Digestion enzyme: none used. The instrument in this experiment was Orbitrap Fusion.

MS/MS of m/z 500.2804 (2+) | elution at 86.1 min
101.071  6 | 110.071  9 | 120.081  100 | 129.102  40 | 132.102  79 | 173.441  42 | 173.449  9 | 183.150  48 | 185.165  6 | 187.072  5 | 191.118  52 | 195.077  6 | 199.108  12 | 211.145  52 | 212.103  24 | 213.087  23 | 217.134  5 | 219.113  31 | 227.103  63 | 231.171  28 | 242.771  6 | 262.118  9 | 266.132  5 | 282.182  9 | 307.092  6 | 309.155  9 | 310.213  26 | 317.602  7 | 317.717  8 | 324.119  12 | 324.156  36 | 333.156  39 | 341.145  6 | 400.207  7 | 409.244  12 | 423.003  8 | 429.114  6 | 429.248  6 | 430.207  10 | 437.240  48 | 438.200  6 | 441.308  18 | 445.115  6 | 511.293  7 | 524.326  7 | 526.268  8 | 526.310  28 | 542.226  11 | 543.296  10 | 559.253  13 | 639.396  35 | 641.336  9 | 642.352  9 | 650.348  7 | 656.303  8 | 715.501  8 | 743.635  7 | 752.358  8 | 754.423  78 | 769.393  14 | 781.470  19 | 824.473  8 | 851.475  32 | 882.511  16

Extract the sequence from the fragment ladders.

Neutral precursor mass: 998.546 Da, from m/z 500.2804 at charge 2+.

y fragments, read from the C-terminus, starting with one water and one proton (19.018):
y1 132.102: +113.084 = L/I
y2 231.171: +99.069 = V
y4 441.308: +210.137 = a gap that fits L/I + P (order open)
Last y ion to MH+: 558.25 = an unassigned stretch

From a start of one proton (1.007), the b ions read from the N-terminal end:
b2 219.113: +218.106 = a gap that fits A + F (order open)
b3 333.156: +114.043 = N
b4 430.207: +97.051 = P
b5 559.253: +129.046 = E
b6 656.303: +97.050 = P
b7 769.393: +113.090 = L/I
Last b ion to whole peptide (MH+, less water): 212.15 = a gap that fits L/I + V (order open)

Partial sequence: <218.106>NPEPLVL. L = Leu or Ile.

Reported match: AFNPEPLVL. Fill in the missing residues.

- AF: calculated 218.106, observed 218.106
Calculated mass 998.544 Da; observed 998.546 Da.

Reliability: 0.99
Peak assignments: 120.08 (imm(F)), 132.10 (y1), 191.12 (a2), 219.11 (b2), 231.17 (y2), 310.21 (int. PLV), 324.16 (int. PEP), 333.16 (b3), 341.15 (int. NPE), 430.21 (b4), 437.24 (int. PEPL), 438.20 (int. NPEP), 441.31 (y4), 542.23 (b5-NH3), 559.25 (b5), 656.30 (b6), 752.36 (b7-NH3), 769.39 (b7)